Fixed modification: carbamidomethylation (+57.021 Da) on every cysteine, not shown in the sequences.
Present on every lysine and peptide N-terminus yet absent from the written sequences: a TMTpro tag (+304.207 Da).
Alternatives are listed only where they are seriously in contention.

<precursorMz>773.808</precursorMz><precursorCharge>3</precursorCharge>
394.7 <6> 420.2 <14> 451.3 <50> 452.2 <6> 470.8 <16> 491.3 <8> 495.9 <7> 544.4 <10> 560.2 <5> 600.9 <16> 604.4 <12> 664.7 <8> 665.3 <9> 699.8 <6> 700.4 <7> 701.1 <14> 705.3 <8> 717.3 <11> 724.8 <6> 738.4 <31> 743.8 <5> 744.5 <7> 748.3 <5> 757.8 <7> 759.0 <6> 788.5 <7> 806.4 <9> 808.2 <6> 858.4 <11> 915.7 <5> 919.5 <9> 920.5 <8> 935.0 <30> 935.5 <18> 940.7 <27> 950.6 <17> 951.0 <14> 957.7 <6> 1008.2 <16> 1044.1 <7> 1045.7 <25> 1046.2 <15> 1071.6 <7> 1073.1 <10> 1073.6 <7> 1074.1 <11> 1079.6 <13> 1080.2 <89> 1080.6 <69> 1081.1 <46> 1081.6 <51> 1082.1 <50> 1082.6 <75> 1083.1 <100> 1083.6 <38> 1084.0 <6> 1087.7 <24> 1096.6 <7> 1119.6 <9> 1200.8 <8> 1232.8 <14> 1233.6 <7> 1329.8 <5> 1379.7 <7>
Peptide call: DALTTLAELFGKK
Conf.: 99%
Not ruled out: none found
Formula: C88[13C]21H182N18[15N]6O29; Monoisotopic mass: 2318.4031 Da; Cleavages seen: 11 of 12; Taxon: Streptomyces formicae
Ions assigned:
420.2  b_1
451.3  y_1
452.2  y_1 13C
470.8  y_3++
491.3  b_2
495.9  b_7++
544.4  y_4++
600.9  y_5++
604.4  b_3
665.3  y_6++
701.1  y_7++
705.3  b_4
757.8  y_8++
788.5  b_5-H2O
806.4  b_5
808.2  y_9++
858.4  y_10++
919.5  b_6
935.0  b_12++
940.7  y_3
950.6  y_12++
1087.7  y_4
1119.6  b_8
1200.8  y_5
1232.8  b_9
1233.6  b_9 13C
1329.8  y_6
1379.7  b_10

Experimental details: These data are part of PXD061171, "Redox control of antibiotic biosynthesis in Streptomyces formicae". Species of origin: Streptomyces formicae. Experimental condition: material: whole-cell biomass; medium: SFM agar; time: 5 days growth. Protease: trypsin. Tandem mass spectra were obtained on Orbitrap Eclipse by means of CID fragmentation. Low-resolution MS/MS; allow 0.5 m/z on fragment masses.